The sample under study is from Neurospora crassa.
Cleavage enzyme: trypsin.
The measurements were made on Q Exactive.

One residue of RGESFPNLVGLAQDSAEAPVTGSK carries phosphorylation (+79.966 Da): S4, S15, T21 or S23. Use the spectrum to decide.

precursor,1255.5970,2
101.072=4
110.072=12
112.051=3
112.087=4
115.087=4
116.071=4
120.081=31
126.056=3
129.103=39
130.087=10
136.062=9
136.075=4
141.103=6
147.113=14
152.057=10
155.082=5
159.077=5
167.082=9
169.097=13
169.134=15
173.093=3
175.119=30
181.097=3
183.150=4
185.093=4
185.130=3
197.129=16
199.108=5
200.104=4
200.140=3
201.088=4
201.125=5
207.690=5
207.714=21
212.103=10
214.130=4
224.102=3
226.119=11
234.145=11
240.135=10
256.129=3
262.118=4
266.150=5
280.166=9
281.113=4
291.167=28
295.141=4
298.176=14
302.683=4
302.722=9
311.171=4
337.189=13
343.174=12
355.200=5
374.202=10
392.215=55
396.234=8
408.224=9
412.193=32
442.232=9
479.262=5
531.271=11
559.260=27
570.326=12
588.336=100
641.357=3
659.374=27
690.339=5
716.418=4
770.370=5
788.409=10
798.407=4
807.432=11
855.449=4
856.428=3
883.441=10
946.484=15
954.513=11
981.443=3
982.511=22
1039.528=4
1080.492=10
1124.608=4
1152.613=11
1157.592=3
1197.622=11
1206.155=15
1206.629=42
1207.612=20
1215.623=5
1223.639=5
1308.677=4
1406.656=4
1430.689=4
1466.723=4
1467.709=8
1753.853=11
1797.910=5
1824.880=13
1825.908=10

S4 bears the modification, and the peptide is RGES[Phospho]FPNLVGLAQDSAEAPVTGSK. The modification must be on S4, not on S15, to fit y10 at 946.484 and b9 at 1080.492. The signal assigned to y4 at 392.215, y6 at 588.336 and y7 at 659.374 is compatible with S4 and not with T21. Agreement with y3 at 291.167, y4 at 392.215 and y6 at 588.336 is found for S4 but not for S23.

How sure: very strong, 99%
Marked peaks:
mz,ion
147.113,y1
234.145,y2
291.167,y3
392.215,y4
588.336,y6
659.374,y7
788.409,y8
946.484,y10
214.130,b2
343.174,b3
1080.492,b9
129.103,y1-H2O
130.087,y1-NH3
374.202,y4-H2O
570.326,y6-H2O
641.357,y7-H2O
412.193,b4-H3PO4
559.260,b5-H3PO4
883.441,b8-H3PO4
982.511,b9-H3PO4
1039.528,b10-H3PO4
1152.613,b11-H3PO4
1753.853,b17-H3PO4
1824.880,b18-H3PO4
141.103,int. AP-CO
159.077,int. SA
169.097,int. AP
169.134,int. PV-CO
173.093,int. AE-CO
185.130,int. LA
197.129,int. PV
200.104,int. AQ
201.088,int. AE
201.125,int. VT
212.103,int. PN
280.166,int. PVT-H2O
298.176,int. PVT
355.200,int. PVTG
442.232,int. PVTGS
101.072,imm(Q)
112.087,imm(R-NH3)
120.081,imm(F)